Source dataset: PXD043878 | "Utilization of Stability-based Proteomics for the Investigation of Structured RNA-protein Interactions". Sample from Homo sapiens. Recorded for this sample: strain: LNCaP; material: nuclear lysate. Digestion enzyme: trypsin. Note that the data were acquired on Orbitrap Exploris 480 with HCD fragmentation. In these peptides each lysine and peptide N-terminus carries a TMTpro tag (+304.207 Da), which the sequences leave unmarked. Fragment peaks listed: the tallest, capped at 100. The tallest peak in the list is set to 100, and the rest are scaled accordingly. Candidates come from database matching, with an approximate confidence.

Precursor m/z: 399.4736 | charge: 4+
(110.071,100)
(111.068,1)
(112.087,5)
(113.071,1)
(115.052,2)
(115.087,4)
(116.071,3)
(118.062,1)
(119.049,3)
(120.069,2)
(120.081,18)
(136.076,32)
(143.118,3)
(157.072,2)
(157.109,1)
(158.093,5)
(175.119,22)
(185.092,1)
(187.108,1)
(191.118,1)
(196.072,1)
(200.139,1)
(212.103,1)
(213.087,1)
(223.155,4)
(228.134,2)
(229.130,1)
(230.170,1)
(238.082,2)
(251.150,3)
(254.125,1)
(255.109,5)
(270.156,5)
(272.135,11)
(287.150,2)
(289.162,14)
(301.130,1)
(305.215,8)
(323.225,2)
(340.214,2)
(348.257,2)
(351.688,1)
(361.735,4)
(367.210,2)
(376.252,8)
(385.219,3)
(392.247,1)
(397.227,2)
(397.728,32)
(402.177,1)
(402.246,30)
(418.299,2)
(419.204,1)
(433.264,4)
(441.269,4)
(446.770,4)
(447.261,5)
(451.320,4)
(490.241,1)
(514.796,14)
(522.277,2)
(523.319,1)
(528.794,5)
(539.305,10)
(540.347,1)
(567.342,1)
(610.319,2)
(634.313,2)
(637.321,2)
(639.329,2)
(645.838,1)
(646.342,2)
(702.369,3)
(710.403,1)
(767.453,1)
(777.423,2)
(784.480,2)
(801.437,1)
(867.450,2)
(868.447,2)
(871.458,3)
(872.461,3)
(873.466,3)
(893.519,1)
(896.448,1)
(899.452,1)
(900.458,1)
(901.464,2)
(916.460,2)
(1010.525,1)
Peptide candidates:
* AFRDVYHLNR (0.99)
Mods: only the fixed ones
Cleavages seen: 9 of 9
Residues the ladder does not order: none
Labelled peaks: [(110.071, "imm(H)"), (112.087, "imm(R-NH3)"), (120.081, "imm(F)"), (136.076, "imm(Y)"), (157.109, "y1-H2O"), (158.093, "y1-NH3"), (175.119, "y1"), (200.139, "LN-CO internal"), (223.155, "HL-CO internal"), (228.134, "LN internal"), (251.150, "HL internal"), (270.156, "y4^2+"), (272.135, "y2-NH3"), (289.162, "y2"), (301.130, "YH internal"), (305.215, "cleaved tag"), (340.214, "b3^2+"), (348.257, "a1"), (351.688, "y5^2+"), (376.252, "b1"), (385.219, "y3-NH3"), (397.728, "b4^2+"), (402.246, "y3"), (419.204, "FRD internal"), (447.261, "b5^2+"), (522.277, "y4-NH3"), (523.319, "b2"), (528.794, "b6^2+"), (539.305, "y4"), (610.319, "y9^2+"), (702.369, "y5"), (777.423, "b4-NH3"), (801.437, "y6"), (893.519, "b5"), (916.460, "y7")]